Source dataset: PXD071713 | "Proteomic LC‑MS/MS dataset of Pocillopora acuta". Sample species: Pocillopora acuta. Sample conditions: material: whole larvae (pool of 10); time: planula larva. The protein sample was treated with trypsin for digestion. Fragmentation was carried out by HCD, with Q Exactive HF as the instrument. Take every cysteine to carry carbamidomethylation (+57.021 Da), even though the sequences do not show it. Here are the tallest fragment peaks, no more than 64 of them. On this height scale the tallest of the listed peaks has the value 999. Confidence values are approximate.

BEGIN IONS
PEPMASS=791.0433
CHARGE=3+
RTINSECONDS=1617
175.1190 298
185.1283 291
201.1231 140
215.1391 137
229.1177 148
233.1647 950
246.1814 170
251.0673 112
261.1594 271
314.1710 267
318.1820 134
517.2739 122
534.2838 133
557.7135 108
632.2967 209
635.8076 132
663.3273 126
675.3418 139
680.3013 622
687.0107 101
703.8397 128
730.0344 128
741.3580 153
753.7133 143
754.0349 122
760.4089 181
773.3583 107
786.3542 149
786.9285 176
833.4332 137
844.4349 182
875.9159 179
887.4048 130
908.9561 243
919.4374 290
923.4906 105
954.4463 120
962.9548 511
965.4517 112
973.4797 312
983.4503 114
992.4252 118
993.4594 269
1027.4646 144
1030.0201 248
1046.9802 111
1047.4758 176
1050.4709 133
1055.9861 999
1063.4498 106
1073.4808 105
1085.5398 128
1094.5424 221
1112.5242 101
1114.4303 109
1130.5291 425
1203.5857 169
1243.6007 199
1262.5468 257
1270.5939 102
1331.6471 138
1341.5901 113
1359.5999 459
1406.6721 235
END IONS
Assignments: 534.2838 is y4; 663.3273 is y5; 833.4332 is y7; 993.4594 is y8; 1130.5291 is y9; 1243.6007 is y10; 1406.6721 is y11; 703.8397 is y11^2; 875.9159 is y15^2; 962.9548 is y17^2; 1027.4646 is y18^2; 1055.9861 is y19^2; 1112.5242 is y20^2; 261.1594 is b2; 318.1820 is b3; 965.4517 is b10; 919.4374 is b17^2; 954.4463 is y17-NH3^2; 1046.9802 is y19-H2O^2; 1047.4758 is y19-NH3^2; 233.1647 is a2; 201.1231 is internal-TV; 229.1177 is internal-VE
Candidates: {"FLGESSGSTVYLHCAVEACRK": "99%"}
Calculated monoisotopic mass: 2370.1097 Da; Mass error: -0.7 ppm; Share of listed intensity explained: 45%; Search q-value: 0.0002; Order taken from the database: G7-V10, A15-V16, A18-K21